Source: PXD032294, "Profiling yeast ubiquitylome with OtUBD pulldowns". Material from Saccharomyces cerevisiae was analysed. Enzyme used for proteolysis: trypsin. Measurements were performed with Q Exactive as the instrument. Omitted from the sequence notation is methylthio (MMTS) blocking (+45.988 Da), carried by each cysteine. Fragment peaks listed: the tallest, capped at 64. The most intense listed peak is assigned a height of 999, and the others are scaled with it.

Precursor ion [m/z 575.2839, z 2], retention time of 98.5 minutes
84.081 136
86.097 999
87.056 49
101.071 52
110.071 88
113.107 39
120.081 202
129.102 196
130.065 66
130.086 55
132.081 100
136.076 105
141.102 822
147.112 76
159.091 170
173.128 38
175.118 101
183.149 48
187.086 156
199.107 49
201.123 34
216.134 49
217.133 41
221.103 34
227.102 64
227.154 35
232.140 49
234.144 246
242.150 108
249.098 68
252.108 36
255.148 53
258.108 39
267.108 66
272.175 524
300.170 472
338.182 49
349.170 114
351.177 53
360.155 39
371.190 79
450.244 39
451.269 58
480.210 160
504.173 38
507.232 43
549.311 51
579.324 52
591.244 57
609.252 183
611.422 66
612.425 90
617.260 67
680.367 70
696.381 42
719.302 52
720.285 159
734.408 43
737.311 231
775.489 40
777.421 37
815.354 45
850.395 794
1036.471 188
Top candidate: IWLQEMDSK 99%
Modifications: none
Formula: C51H80N12O16S
Calculated monoisotopic mass: 1148.5536 Da
Mass error: -0.3 ppm
Share of listed intensity explained: 62%
Protein: Uncharacterized protein YMR160W (YMR160W, Q03823)
Identified fragments: [(86.097, "imm L/I"), (850.395, "y7"), (272.175, "a2"), (300.170, "b2"), (234.144, "y2"), (737.311, "y6"), (129.102, "y1-18"), (1036.471, "y8"), (609.252, "y5"), (159.091, "imm W"), (480.210, "y4"), (720.285, "y6-17"), (84.081, "imm K-17"), (349.170, "y3"), (242.150, "internal-LQ"), (371.190, "internal-LQE"), (147.112, "y1"), (591.244, "y5-18"), (130.086, "y1-17"), (101.071, "imm Q"), (719.302, "y6-18"), (216.134, "y2-18"), (258.108, "internal-QE"), (360.155, "y6-18^2"), (504.173, "internal-QEMD")]